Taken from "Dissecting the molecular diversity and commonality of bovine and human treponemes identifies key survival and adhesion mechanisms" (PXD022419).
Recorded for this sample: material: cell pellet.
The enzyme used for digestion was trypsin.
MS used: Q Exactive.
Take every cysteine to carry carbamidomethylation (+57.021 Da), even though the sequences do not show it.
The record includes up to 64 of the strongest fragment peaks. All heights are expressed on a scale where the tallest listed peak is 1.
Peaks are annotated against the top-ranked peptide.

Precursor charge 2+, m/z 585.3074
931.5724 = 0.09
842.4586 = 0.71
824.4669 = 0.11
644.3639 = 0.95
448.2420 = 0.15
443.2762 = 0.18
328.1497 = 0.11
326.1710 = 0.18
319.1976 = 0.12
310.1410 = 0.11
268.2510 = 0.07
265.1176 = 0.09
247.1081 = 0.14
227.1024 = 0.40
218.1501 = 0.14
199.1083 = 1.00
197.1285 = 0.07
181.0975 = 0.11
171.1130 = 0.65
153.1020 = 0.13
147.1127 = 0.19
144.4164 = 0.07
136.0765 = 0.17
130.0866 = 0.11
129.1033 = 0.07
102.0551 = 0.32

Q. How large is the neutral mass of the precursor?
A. It is 1168.600 Da, since (m/z − 1.00728) × 2 gives that value.

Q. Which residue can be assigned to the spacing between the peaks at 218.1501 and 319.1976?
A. The observed gap, 101.0475, agrees with the residue mass of threonine (T), 101.0477.

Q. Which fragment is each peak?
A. 147.1127 [y1], 218.1501 [y2], 319.1976 [y3], 448.2420 [y4], 644.3639 [y6], 842.4586 [y8], 199.1083 [b2], 328.1497 [b3], 129.1033 [y1-H2O], 130.0866 [y1-NH3], 181.0975 [b2-H2O], 310.1410 [b3-H2O], 171.1130 [a2], 197.1285 [internal PV], 227.1024 [internal PE], 326.1710 [internal PVE], 102.0551 [immonium E]

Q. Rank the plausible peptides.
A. TPEPTPVETAK
Conf.: 0.99